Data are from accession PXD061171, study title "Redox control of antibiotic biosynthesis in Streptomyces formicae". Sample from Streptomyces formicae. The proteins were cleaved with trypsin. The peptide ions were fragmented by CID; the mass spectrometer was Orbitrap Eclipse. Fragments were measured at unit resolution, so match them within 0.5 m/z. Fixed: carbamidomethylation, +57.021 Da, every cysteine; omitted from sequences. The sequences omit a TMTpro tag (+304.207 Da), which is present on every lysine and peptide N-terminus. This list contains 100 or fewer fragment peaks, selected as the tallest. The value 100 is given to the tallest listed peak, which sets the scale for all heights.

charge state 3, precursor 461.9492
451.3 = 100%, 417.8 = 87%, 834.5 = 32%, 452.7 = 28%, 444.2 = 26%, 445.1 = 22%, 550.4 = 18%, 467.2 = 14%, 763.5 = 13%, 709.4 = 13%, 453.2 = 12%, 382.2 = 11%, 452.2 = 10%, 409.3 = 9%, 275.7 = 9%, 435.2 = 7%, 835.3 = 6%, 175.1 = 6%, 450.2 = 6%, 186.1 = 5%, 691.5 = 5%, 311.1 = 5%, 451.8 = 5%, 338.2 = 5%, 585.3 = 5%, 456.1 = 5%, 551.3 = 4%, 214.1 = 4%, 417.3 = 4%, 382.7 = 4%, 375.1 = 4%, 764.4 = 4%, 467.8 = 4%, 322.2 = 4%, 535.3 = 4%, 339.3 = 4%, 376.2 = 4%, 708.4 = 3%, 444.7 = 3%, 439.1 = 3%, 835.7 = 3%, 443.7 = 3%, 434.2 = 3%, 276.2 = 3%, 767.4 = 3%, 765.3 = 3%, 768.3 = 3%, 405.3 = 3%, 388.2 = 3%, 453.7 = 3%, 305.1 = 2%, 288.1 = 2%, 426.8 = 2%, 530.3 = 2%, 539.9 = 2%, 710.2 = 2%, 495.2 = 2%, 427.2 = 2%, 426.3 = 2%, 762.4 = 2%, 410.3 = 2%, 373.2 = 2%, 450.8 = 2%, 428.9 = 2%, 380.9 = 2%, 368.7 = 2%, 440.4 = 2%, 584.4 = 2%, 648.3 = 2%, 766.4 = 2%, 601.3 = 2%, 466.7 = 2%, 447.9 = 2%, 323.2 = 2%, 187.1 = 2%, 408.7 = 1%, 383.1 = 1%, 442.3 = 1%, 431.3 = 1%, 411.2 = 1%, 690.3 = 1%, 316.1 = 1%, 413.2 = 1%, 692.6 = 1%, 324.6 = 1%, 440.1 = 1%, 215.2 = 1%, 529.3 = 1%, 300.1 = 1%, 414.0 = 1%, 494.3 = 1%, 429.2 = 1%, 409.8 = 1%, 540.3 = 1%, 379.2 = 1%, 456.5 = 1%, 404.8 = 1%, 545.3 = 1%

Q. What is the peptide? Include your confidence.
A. TELDAVK, probability 0.95

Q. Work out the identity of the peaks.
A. 451.3 (y1+); 417.8 (b5++); 834.5 (b5+); 550.4 (y2+); 467.2 (b6++); 763.5 (b4+); 382.2 (b4++); 275.7 (y2++); 835.3 (b5+ M+1); 551.3 (y2+ M+1); 764.4 (b4+ M+1); 535.3 (b2+)